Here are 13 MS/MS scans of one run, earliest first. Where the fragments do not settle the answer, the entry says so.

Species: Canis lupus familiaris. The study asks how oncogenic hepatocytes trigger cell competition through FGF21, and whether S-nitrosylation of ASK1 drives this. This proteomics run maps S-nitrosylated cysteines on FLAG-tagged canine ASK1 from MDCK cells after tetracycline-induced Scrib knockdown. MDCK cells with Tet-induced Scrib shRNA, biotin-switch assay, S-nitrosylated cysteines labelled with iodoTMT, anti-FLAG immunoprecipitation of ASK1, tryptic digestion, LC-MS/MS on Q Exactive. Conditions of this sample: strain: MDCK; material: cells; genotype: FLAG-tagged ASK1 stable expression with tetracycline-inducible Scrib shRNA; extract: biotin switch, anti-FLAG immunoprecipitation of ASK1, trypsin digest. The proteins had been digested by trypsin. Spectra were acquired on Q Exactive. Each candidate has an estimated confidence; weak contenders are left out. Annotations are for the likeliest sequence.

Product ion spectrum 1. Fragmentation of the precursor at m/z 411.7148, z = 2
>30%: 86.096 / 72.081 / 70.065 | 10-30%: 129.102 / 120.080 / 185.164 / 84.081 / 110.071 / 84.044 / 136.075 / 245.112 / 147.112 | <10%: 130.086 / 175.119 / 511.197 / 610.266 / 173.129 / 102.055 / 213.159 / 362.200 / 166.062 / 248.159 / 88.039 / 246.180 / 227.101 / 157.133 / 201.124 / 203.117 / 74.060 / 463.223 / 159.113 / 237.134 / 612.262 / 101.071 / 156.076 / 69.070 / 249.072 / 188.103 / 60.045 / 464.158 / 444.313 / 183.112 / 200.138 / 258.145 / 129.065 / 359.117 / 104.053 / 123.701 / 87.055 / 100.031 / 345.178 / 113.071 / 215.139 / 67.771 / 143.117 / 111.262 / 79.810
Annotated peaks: 147.112 is y1 | 248.159 is y2 | 362.200 is y3 | 511.197 is y4 | 610.266 is y5 | 213.159 is b2 | 129.102 is y1-H2O | 130.086 is y1-NH3 | 345.178 is y3-NH3 | 185.164 is a2 | 249.072 is int. VC[+45.9877] | 464.158 is int. VC[+45.9877]NT | 72.081 is imm V | 74.060 is imm T | 84.081 is imm K-NH3 | 86.096 is imm L/I | 87.055 is imm N
Best hit: VIVC[+45.9877]NTK - 90%

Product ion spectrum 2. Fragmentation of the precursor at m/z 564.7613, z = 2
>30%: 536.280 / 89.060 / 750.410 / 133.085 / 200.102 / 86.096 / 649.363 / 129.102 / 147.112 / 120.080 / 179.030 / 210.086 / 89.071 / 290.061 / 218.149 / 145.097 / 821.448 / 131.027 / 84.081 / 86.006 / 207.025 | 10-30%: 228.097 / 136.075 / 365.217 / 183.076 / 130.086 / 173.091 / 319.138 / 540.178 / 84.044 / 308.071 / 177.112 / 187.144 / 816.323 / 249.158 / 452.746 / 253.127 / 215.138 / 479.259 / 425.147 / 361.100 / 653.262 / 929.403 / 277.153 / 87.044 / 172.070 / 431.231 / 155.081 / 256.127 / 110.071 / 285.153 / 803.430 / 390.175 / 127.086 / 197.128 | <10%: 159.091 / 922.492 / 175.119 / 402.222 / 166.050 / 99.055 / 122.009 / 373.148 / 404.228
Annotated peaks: 147.112 is y1 | 218.149 is y2 | 365.217 is y3 | 479.259 is y4 | 536.280 is y5 | 649.363 is y6 | 750.410 is y7 | 821.448 is y8 | 922.492 is y9 | 207.025 is b2 | 308.071 is b3 | 129.102 is y1-H2O | 130.086 is y1-NH3 | 803.430 is y8-H2O | 402.222 is y8-H2O^2+ | 452.746 is y9-H2O^2+ | 290.061 is b3-H2O | 361.100 is b4-H2O | 179.030 is a2 | 145.097 is int. TA-CO | 155.081 is int. TA-H2O | 172.070 is int. GN | 173.091 is int. TA | 187.144 is int. TL-CO | 197.128 is int. TL-H2O | 215.138 is int. TL | 285.153 is int. LGN | 319.138 is int. GNF | 390.175 is int. GNFA | 84.081 is imm K-NH3 | 86.096 is imm L/I | 120.080 is imm F
Best hit: GC[+45.9877]TATLGNFAK - 90%

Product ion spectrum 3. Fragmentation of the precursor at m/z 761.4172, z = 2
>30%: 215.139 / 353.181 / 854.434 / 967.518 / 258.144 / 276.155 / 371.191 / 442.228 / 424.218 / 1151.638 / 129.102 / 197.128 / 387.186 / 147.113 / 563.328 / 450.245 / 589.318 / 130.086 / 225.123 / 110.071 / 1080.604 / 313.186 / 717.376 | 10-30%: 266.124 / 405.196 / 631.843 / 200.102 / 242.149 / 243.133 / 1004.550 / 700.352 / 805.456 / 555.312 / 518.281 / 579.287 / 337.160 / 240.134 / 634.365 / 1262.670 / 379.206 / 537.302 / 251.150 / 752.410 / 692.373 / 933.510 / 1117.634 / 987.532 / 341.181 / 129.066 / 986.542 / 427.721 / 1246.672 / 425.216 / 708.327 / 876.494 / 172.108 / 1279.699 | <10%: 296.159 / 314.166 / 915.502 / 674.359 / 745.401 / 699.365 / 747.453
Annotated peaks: 147.113 is y1 | 276.155 is y2 | 405.196 is y3 | 518.281 is y4 | 589.318 is y5 | 717.376 is y6 | 854.434 is y7 | 427.721 is y7^2+ | 967.518 is y8 | 1080.604 is y9 | 1151.638 is y10 | 1279.699 is y11 | 243.133 is b2 | 371.191 is b3 | 442.228 is b4 | 555.312 is b5 | 805.456 is b7 | 933.510 is b8 | 1004.550 is b9 | 1117.634 is b10 | 1246.672 is b11 | 129.102 is y1-H2O | 130.086 is y1-NH3 | 258.144 is y2-H2O | 387.186 is y3-H2O | 699.365 is y6-H2O | 700.352 is y6-NH3 | 1262.670 is y11-NH3 | 631.843 is y11-NH3^2+ | 225.123 is b2-H2O | 353.181 is b3-H2O | 424.218 is b4-H2O | 537.302 is b5-H2O | 915.502 is b8-H2O | 986.542 is b9-H2O | 987.532 is b9-NH3 | 215.139 is a2 | 752.410 is p-H2O^2+ | 172.108 is int. QA-CO | 200.102 is int. QA | 242.149 is int. LQ | 251.150 is int. LH | 266.124 is int. HQ | 313.186 is int. LQA | 337.160 is int. HQA | 379.206 is int. LHQ | 450.245 is int. LHQA | 110.071 is imm H
Best hit: ELQALLHQAIEEK - 99%

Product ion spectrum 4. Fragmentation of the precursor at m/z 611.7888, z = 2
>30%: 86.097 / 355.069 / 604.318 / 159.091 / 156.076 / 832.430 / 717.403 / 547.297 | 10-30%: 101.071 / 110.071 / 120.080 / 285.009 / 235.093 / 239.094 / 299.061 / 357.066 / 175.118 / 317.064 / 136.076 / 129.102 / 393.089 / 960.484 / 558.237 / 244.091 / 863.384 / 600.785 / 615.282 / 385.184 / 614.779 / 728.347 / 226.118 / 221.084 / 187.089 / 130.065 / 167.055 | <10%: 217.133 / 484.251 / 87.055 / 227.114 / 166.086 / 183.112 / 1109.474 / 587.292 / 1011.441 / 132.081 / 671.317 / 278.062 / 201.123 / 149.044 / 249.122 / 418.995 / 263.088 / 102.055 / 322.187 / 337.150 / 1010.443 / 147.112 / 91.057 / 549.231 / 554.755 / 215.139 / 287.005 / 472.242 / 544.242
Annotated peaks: 175.118 is y1 | 322.187 is y2 | 547.297 is y5 | 604.318 is y6 | 717.403 is y7 | 832.430 is y8 | 960.484 is y9 | 1109.474 is y10 | 263.088 is b2 | 587.292 is y6-NH3 | 235.093 is a2 | 226.118 is int. PGA | 393.089 is int. C[+45.9877]QD | 86.097 is imm L/I | 101.071 is imm Q | 120.080 is imm F
Best hit: LC[+45.9877]QDLGPGAFR - 90%

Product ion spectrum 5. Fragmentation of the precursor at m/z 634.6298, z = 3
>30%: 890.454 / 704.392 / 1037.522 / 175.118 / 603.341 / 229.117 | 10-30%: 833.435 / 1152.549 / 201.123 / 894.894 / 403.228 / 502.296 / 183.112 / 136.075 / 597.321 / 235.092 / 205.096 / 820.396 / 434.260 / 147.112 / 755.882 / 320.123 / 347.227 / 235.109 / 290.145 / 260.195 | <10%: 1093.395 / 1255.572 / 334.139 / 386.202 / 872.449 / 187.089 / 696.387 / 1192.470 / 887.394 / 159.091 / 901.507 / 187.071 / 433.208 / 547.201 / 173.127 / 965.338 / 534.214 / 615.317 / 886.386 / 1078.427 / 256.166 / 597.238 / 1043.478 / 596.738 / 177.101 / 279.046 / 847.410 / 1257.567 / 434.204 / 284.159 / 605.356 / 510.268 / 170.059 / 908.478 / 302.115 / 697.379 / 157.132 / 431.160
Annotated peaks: 147.112 is y1 | 260.195 is y2 | 347.227 is y3 | 434.260 is y4 | 597.321 is y5 | 696.387 is y6 | 1255.572 is y11 | 755.882 is y13^2+ | 820.396 is y14^2+ | 894.894 is y15^2+ | 1078.427 is b9 | 886.386 is y15-NH3^2+ | 235.092 is a2 | 534.214 is int. C[+45.9877]EVR | 136.075 is imm Y
Best hit: IC[+45.9877]EVRPC[+45.9877]GQQVYSSLK - 90%
Further peaks fit a co-eluting peptide: LDFGETTVLDR/2 at m/z 633.32, with 175.118 is y1 | 229.117 is b2 | 290.145 is y2 | 403.228 is y3 | 433.208 is b4 | 502.296 is y4 | 603.341 is y5 | 704.392 is y6 | 833.435 is y7 | 890.454 is y8 | 1037.522 is y9 | 1152.549 is y10

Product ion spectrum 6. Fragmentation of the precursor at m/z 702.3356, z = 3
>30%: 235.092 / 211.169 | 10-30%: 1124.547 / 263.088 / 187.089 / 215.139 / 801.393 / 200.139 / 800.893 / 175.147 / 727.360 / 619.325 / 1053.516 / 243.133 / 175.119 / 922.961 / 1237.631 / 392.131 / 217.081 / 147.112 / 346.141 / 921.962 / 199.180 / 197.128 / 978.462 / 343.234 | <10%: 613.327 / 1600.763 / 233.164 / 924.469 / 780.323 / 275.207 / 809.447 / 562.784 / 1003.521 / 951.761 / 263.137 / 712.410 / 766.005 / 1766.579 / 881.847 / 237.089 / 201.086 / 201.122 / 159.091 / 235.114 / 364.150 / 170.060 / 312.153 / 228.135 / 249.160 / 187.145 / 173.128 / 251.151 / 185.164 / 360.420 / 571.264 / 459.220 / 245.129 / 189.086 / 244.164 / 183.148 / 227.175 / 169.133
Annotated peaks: 147.112 is y1 | 275.207 is y2 | 809.447 is y6 | 924.469 is y7 | 1053.516 is y8 | 1124.547 is y9 | 562.784 is y9^2+ | 1237.631 is y10 | 619.325 is y10^2+ | 727.360 is y12^2+ | 1600.763 is y13 | 800.893 is y13^2+ | 921.962 is y15^2+ | 263.088 is b2 | 392.131 is b3 | 235.092 is a2 | 346.141 is int. FSE-H2O | 364.150 is int. FSE | 801.393 is y13^2+ iso1
Best hit: C[+45.9877]LELFSELAEDKENYKK - 90%

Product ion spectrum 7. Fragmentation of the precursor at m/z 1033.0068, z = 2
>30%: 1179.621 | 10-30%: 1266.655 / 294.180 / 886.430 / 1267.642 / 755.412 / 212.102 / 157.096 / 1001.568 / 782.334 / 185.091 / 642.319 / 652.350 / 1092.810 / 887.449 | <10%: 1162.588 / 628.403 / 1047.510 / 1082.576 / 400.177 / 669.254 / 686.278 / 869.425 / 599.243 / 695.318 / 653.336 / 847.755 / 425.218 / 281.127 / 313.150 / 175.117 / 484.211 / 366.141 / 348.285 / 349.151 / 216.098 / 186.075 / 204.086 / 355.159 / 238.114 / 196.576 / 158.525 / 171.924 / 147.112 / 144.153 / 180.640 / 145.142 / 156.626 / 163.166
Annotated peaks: 147.112 is y1 | 294.180 is y2 | 425.218 is y3 | 652.350 is y5 | 1082.576 is y9 | 1179.621 is y10 | 1266.655 is y11 | 185.091 is b2 | 400.177 is b4 | 686.278 is b7 | 869.425 is y7-NH3 | 1162.588 is y10-NH3 | 281.127 is b3-H2O | 669.254 is b7-NH3 | 782.334 is b8-NH3 | 157.096 is a2 | 212.102 is int. PN | 216.098 is int. NT | 313.150 is int. PNT | 349.151 is int. SFN | 484.211 is int. PNTGN | 599.243 is int. PNTGND | 642.319 is int. PPVSFN
Best hit: SPNTGNDLSPPVSFNLMFK - 99%

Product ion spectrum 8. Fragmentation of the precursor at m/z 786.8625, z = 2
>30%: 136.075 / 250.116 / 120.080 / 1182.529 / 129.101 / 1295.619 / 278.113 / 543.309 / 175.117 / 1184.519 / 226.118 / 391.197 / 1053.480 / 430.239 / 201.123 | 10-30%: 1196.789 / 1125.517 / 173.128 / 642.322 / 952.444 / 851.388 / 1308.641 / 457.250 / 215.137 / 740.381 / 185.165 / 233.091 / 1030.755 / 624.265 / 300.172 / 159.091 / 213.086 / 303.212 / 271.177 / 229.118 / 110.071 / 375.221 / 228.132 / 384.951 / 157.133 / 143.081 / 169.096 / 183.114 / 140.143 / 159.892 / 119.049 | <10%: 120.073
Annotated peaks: 175.117 is y1 | 851.388 is y6 | 952.444 is y7 | 1053.480 is y8 | 1182.529 is y9 | 1295.619 is y10 | 278.113 is b2 | 391.197 is b3 | 271.177 is y2-NH3 | 457.250 is y3-NH3 | 250.116 is a2 | 201.123 is int. VE-CO | 229.118 is int. VE | 300.172 is int. WL | 136.075 is imm Y | 159.091 is imm W
Best hit: NYLETTC[+45.9877]VEWLR - 90%

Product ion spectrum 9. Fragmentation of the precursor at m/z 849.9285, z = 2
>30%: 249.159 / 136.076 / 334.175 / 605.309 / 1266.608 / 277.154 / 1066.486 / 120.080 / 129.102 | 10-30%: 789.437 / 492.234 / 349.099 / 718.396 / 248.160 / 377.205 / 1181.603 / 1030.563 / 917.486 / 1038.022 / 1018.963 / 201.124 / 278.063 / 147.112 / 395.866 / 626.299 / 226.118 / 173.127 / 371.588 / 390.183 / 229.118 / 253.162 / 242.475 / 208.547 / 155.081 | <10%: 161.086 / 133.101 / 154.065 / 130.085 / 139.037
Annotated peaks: 147.112 is y1 | 248.160 is y2 | 377.205 is y3 | 492.234 is y4 | 605.309 is y5 | 718.396 is y6 | 789.437 is y7 | 917.486 is y8 | 1066.486 is y9 | 1266.608 is y11 | 277.154 is b2 | 334.175 is b3 | 129.102 is y1-H2O | 130.085 is y1-NH3 | 249.159 is a2 | 173.127 is int. SL-CO | 201.124 is int. SL | 229.118 is int. LD | 278.063 is int. C[+45.9877]Q | 349.099 is int. C[+45.9877]QA | 136.076 is imm Y
Best hit: LYGVSLC[+45.9877]QAILDETK - 90%

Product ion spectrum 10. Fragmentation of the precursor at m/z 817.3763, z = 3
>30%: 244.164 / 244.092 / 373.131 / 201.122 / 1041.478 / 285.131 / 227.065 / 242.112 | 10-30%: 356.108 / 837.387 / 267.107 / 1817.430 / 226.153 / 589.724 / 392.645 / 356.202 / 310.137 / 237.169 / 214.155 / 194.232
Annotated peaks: 244.164 is y2 | 1041.478 is y9 | 244.092 is b2 | 373.131 is b3 | 226.153 is y2-H2O | 227.065 is b2-NH3 | 356.108 is b3-NH3 | 201.122 is int. LS | 242.112 is int. SPG | 267.107 is int. HE
Best hit: DQELYFFHELSPGSC[+45.9877]FFLPK - 60%

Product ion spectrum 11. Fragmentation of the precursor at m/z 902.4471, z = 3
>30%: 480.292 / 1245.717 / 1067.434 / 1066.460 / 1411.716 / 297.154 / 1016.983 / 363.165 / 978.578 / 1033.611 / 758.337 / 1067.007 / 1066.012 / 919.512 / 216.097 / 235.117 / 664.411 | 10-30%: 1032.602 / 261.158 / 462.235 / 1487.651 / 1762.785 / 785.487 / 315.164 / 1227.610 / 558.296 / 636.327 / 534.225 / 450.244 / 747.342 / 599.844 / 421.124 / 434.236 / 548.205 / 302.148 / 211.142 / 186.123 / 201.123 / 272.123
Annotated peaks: 480.292 is y4 | 664.411 is y6 | 978.578 is y9 | 1411.716 is y13 | 1066.012 is y20^2+ | 315.164 is b3 | 462.235 is b4 | 297.154 is b3-H2O | 558.296 is b5-NH3 | 434.236 is a4 | 272.123 is int. VDG | 363.165 is int. SQF | 421.124 is int. DGVC[+45.9877]
Best hit: VSQFLVDGVC[+45.9877]TVANC[+45.9877]VGKELAPHVK - 90%

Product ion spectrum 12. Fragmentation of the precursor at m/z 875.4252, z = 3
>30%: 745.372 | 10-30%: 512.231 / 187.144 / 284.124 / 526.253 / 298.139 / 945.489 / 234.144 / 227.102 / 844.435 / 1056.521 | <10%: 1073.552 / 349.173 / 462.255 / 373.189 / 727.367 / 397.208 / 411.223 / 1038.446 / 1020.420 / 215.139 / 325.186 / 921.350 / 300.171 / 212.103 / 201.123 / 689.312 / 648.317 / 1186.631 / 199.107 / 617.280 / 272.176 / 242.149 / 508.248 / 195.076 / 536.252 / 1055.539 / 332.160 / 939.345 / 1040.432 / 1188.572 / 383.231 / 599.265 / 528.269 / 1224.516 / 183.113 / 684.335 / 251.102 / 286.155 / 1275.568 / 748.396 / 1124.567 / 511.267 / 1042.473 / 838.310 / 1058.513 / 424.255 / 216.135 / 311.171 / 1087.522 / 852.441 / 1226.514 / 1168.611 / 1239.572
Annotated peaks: 234.144 is y2 | 349.173 is y3 | 462.255 is y4 | 648.317 is y6 | 745.372 is y7 | 373.189 is y7^2+ | 844.435 is y8 | 945.489 is y9 | 1073.552 is y10 | 1186.631 is y11 | 215.139 is b2 | 216.135 is y2-H2O | 727.367 is y7-H2O | 1055.539 is y10-H2O | 1056.521 is y10-NH3 | 528.269 is y10-H2O^2+ | 1168.611 is y11-H2O | 187.144 is a2 | 183.113 is int. TV-H2O | 199.107 is int. PE-CO | 201.123 is int. TV | 227.102 is int. PE | 242.149 is int. LQ | 272.176 is int. WL-CO | 284.124 is int. PGE | 286.155 is int. VW | 298.139 is int. PEA | 300.171 is int. WL | 397.208 is int. PGEI | 411.223 is int. LPEA | 512.231 is int. PGEID | 526.253 is int. PEALD | 599.265 is int. PGEIDS | 689.312 is int. PEALDY
Best hit: TLPEALDYC[+45.9877]TVWLQTVPGEIDSK - 90%

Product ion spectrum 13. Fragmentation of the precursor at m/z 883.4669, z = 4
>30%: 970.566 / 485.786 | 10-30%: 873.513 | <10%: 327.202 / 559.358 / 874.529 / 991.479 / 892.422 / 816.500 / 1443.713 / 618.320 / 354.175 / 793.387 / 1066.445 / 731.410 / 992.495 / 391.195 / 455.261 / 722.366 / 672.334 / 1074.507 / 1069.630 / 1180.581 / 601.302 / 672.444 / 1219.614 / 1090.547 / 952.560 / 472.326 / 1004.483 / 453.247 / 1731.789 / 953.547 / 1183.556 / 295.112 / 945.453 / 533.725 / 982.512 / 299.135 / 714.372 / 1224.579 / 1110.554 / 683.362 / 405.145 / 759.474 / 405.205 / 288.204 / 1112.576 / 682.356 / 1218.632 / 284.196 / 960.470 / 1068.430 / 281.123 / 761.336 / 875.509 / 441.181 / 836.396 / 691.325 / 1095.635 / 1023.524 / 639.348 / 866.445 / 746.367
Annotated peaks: 288.204 is y2 | 472.326 is y4 | 559.358 is y5 | 672.444 is y6 | 759.474 is y7 | 816.500 is y8 | 873.513 is y9 | 970.566 is y10 | 485.786 is y10^2+ | 1069.630 is y11 | 327.202 is b3 | 455.261 is b4 | 618.320 is b5 | 731.410 is b6 | 952.560 is y10-H2O | 953.547 is y10-NH3 | 601.302 is b5-NH3 | 714.372 is b6-NH3 | 295.112 is int. FM[Oxidation] | 299.135 is int. PGGS | 391.195 is int. VQY | 405.145 is int. M[Oxidation]EQ
Best hit: NIVQYLGSFSENGFIKIFM[Oxidation]EQVPGGSLSALLR - 90%